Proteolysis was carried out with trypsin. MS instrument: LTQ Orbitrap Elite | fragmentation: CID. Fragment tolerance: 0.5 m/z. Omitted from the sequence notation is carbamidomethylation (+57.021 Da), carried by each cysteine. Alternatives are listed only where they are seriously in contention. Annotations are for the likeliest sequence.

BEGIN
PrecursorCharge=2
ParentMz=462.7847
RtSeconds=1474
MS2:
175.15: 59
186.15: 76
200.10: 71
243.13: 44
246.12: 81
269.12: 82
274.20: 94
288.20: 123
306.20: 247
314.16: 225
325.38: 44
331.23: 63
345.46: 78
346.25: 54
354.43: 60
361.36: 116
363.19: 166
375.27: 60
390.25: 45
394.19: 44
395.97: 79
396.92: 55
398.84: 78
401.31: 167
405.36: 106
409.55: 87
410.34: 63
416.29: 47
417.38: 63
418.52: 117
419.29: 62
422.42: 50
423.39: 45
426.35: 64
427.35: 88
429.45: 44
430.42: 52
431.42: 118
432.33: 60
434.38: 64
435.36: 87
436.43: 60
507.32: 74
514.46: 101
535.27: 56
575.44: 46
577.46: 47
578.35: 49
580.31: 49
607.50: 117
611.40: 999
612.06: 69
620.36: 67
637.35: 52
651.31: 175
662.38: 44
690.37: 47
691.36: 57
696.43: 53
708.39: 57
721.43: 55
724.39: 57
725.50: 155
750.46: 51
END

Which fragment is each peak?
175.15  y1
288.20  y2
401.31  y3
514.46  y4
611.40  y5
306.20  y5^2
725.50  y6
363.19  y6^2
427.35  y8^2
200.10  b3
314.16  b4
637.35  b7
750.46  b8
394.19  b5-NH3
507.32  b6-NH3
620.36  b7-NH3

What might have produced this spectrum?
AGANPIILR, secure, 99%